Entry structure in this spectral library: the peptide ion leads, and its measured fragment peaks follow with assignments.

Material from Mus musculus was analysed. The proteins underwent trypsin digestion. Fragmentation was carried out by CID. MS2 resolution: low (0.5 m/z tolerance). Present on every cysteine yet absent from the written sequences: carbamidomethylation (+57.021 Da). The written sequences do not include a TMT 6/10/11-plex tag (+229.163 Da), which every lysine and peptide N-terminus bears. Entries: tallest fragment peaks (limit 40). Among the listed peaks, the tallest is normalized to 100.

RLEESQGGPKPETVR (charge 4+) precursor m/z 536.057
BEGIN PEAKS
314.77 <16> b(3)²⁺
375.10 <10> y(3)
379.24 <22> b(4)²⁺
483.67 <12>
486.53 <11>
501.19 <47>
504.31 <78> y(4)
505.53 <11>
509.78 <13>
514.28 <53>
515.21 <22>
518.97 <8>
522.06 <25>
524.12 <8>
525.08 <35>
527.24 <14>
527.98 <14>
528.71 <15> y(7)²⁺
531.72 <46> parent-H2O⁴⁺
543.77 <9> b(8)²⁺
556.94 <15> y(8)²⁺
585.08 <28>
585.94 <31>
589.59 <54>
590.50 <10>
601.36 <16> y(5)
608.62 <9>
611.31 <8>
617.12 <12>
623.45 <51> b(13)³⁺
637.94 <14>
641.90 <11>
646.94 <12>
649.16 <10>
650.19 <21>
656.44 <99> b(14)³⁺
661.89 <74>
662.81 <100>
692.99 <39> y(11)²⁺
757.18 <11>
END PEAKS
Reliability: 99%

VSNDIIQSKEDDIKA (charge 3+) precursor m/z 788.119
BEGIN PEAKS
329.13 <4> b(1)
447.13 <5> y(2)
560.15 <37> y(3)
561.17 <17> y(3) 13C
645.17 <20> b(4)
646.17 <8> b(4) 13C
675.17 <19> y(4)
676.24 <9> y(4) 13C
682.53 <9> y(8)²⁺
722.23 <4> b(9)²⁺
722.92 <4>
735.71 <5>
738.04 <6>
746.49 <6> y(9)²⁺
753.56 <4>
758.52 <37> b(14)³⁺
764.49 <10>
772.85 <6>
781.51 <3>
782.38 <37> parent-H2O³⁺
844.56 <45> b(11)²⁺
853.58 <5>
859.69 <41> y(11)²⁺
871.32 <5> b(6)
893.40 <5>
902.11 <100> b(12)²⁺
916.75 <4> y(12)²⁺
919.41 <3> y(6)
958.53 <4> b(13)²⁺
974.26 <4>
1017.87 <32> y(14)²⁺
1059.81 <4>
1067.28 <11>
1067.98 <6>
1094.44 <7>
1095.18 <3>
1095.92 <8>
1103.24 <68>
1104.24 <15>
1104.94 <33>
END PEAKS
Reliability: 99%

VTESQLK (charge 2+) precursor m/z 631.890
BEGIN PEAKS
230.21 <45>
301.14 <29> a(1)
329.22 <40> b(1)
376.31 <43> y(1)
430.24 <20> b(2)
489.25 <50> y(2)
554.35 <10>
559.20 <54> b(3)
578.55 <8>
595.48 <11>
602.43 <11>
605.43 <16>
609.98 <23>
610.63 <10>
613.83 <13>
616.36 <7>
617.21 <19> y(3)
618.44 <17>
620.08 <8>
623.06 <95> parent-H2O²⁺
625.64 <8>
628.04 <12>
646.29 <14> b(4)
702.12 <11>
704.31 <56> y(4)
746.15 <10>
774.19 <44> b(5)
775.34 <10> b(5) 13C
833.21 <18> y(5)
834.04 <11> y(5) 13C
887.36 <30> b(6)
888.29 <8> b(6) 13C
934.43 <100> y(6)
935.45 <19> y(6) 13C
1033.40 <23>
1104.35 <29>
1105.52 <54>
1106.48 <19>
1107.38 <43>
1108.42 <51>
END PEAKS
Reliability: 99%

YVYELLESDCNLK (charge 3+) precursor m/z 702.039
BEGIN PEAKS
376.32 <61> y(1)
377.38 <10> y(1) 13C
427.22 <6>
483.40 <8> y(6)²⁺
489.30 <13> y(2)
505.70 <17> b(6)²⁺
546.29 <10>
547.54 <24> y(7)²⁺
570.29 <23> b(7)²⁺
582.94 <8>
596.70 <11>
603.35 <8> y(3)
604.48 <7>
613.70 <8> b(8)²⁺
646.05 <7>
647.93 <15>
666.90 <13>
671.45 <21> b(9)²⁺
674.16 <21>
675.87 <22>
681.20 <25>
684.15 <7>
686.29 <6>
690.34 <27>
692.99 <6>
696.07 <10> parent-H2O³⁺
753.97 <17>
755.33 <8>
763.15 <13> y(4)
772.36 <9>
795.62 <7>
810.38 <18>
820.85 <9>
856.17 <10>
864.98 <100> b(12)²⁺
867.35 <13>
897.33 <16> b(5)
965.32 <8> y(6)
1010.70 <15> b(6)
1139.47 <8> b(7)
END PEAKS
Reliability: 99%